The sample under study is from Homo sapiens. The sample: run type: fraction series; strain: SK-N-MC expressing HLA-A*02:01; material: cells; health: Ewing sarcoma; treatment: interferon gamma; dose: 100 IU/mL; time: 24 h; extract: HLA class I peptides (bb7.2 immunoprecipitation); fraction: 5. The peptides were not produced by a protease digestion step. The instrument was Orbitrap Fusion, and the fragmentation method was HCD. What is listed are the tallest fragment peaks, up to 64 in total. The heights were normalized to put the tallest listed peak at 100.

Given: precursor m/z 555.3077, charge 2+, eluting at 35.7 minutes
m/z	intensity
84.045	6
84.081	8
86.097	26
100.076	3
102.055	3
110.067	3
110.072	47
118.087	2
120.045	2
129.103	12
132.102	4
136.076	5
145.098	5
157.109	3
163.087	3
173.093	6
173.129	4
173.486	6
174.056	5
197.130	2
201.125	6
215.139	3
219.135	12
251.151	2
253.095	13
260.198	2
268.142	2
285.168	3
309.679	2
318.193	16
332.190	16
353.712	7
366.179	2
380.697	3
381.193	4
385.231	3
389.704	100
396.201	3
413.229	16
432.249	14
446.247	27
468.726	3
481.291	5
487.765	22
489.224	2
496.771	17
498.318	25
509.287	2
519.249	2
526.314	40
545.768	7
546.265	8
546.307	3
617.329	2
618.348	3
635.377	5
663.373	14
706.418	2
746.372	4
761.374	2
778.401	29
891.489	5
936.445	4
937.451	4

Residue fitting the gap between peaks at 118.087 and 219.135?
They sit 101.048 apart, and that matches threonine (T) (residue mass 101.048).

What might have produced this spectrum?
RQQLHDITV
Reliability: 0.99
Other candidates: none close

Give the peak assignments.
84.045 [imm(Q-NH3)], 86.097 [imm(L/I)], 100.076 [y1-H2O+], 110.072 [imm(H)], 118.087 [y1+], 197.130 [int(IT-H2O)], 201.125 [y2-H2O+], 215.139 [int(IT)], 219.135 [y2+], 251.151 [int(LH)], 253.095 [int(HD)], 268.142 [b2-NH3+], 285.168 [b2+], 332.190 [b5++], 366.179 [int(LHD)], 380.697 [b6-H2O++], 381.193 [b6-NH3++], 385.231 [a3+], 389.704 [b6++], 396.201 [b3-NH3+], 413.229 [b3+], 446.247 [b7++], 487.765 [b8-H2O++], 496.771 [b8++], 498.318 [a4+], 509.287 [b4-NH3+], 526.314 [b4+], 546.307 [prec-H2O++], 635.377 [a5+], 663.373 [b5+], 761.374 [b6-NH3+], 778.401 [b6+], 891.489 [b7+]

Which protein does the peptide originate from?
Mediator of RNA polymerase II transcription subunit 10 (MED10, Q9BTT4), residues 55 to 63.

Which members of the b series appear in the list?
b2, b3, b4, b5, b6, b7 and b8.

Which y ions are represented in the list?
y1 and y2.

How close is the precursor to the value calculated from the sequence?
Calculation gives m/z 555.3067, hence an error of +1.7 ppm.